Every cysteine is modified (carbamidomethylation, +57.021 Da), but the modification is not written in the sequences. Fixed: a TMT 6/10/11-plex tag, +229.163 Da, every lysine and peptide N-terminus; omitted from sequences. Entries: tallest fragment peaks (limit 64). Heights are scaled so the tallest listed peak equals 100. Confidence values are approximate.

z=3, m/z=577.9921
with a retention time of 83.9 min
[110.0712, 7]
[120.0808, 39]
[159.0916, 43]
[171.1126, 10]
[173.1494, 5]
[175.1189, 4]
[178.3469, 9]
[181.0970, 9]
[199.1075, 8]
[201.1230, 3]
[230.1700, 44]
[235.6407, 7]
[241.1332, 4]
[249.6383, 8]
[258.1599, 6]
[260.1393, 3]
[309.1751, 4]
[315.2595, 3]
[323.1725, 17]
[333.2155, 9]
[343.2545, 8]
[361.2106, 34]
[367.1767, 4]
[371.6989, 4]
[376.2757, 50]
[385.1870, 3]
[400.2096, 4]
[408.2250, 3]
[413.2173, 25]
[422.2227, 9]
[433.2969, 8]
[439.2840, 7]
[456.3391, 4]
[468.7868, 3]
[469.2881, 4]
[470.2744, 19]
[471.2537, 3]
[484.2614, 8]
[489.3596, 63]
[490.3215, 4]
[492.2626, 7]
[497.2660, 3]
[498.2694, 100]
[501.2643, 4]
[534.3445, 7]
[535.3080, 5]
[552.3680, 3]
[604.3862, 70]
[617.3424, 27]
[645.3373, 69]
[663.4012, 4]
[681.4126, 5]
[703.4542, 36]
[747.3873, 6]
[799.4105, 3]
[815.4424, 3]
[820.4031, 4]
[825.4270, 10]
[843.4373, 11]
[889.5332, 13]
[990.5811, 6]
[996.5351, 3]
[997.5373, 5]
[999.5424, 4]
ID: MHFPTWVDLK 99%
Mods: only the fixed ones
Elemental formula: C77[13C]8H128N16[15N]2O18S
Theoretical neutral mass: 1730.9584 Da
Intensity explained: 82%
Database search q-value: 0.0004
Cleavage: one end was not made by the enzyme
Order not shown by the fragments: none
Interpreted peaks:
| m/z | ion |
|---|---|
| 376.2757 | y1 |
| 489.3596 | y2 |
| 604.3862 | y3 |
| 703.4542 | y4 |
| 889.5332 | y5 |
| 990.5811 | y6 |
| 361.2106 | b1 |
| 498.2694 | b2 |
| 249.6383 | b2++ |
| 645.3373 | b3 |
| 323.1725 | b3++ |
| 371.6989 | b4++ |
| 843.4373 | b5 |
| 422.2227 | b5++ |
| 825.4270 | b5-H2O |
| 413.2173 | b5-H2O++ |
| 333.2155 | a1 |
| 470.2744 | a2 |
| 617.3424 | a3 |
| 815.4424 | a5 |
| 171.1126 | internal PT-CO |
| 181.0970 | internal PT-H2O |
| 199.1075 | internal PT |
| 367.1767 | internal PTW-H2O |
| 385.1870 | internal PTW |
| 110.0712 | immonium H |
| 120.0808 | immonium F |
| 159.0916 | immonium W |
| 230.1700 | whole tag |

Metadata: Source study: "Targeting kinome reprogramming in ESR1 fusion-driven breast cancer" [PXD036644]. The study covers Homo sapiens and Mus musculus. The sample: material: patient-derived xenograft tumor; clinical group: ER-positive breast cancer; fraction: 04. The proteins were cleaved with trypsin. Note that the data were acquired on LTQ Orbitrap with HCD fragmentation.